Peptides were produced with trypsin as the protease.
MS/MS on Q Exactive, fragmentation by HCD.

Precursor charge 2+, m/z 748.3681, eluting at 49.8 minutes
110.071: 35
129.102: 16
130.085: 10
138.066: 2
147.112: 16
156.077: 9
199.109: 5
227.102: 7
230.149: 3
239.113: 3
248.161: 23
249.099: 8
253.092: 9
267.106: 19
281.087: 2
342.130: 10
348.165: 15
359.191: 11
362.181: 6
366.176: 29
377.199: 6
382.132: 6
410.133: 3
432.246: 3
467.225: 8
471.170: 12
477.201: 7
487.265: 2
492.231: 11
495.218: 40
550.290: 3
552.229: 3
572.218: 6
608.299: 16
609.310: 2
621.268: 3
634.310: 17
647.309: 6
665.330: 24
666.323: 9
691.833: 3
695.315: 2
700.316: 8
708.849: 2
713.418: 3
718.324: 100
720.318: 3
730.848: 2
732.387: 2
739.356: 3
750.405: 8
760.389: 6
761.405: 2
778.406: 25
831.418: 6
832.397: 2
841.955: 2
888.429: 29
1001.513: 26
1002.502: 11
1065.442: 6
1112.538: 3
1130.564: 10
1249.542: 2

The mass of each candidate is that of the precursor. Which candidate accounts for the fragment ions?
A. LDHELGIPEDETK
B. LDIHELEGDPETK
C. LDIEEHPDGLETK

LDHELGIPEDETK, labeled A. Matching b and y ions: 17 for A, 7 for B and 5 for C.

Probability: 0.99
Identified fragments: y1 at 147.112; y2 at 248.161; y3 at 377.199; y4 at 492.231; y5 at 621.268; y6 at 718.324; y7 at 831.418; y8 at 888.429; y9 at 1001.513; y10 at 1130.564; y11^2+ at 634.310; y12^2+ at 691.833; b3 at 366.176; b4 at 495.218; b5 at 608.299; b6 at 665.330; b7 at 778.406; y1-H2O at 129.102; y1-NH3 at 130.085; y2-H2O at 230.149; y3-H2O at 359.191; y6-H2O at 700.316; y10-H2O at 1112.538; b3-H2O at 348.165; b4-H2O at 477.201; b6-H2O at 647.309; b7-H2O at 760.389; a4 at 467.225; prec-H2O^2+ at 739.356; int. PE-CO at 199.109; int. PE at 227.102; int. HE-CO at 239.113; int. HE-H2O at 249.099; int. DH at 253.092; int. HE at 267.106; int. PED at 342.130; int. DHE at 382.132; int. PEDE at 471.170; int. PEDET at 572.218; immonium H at 110.071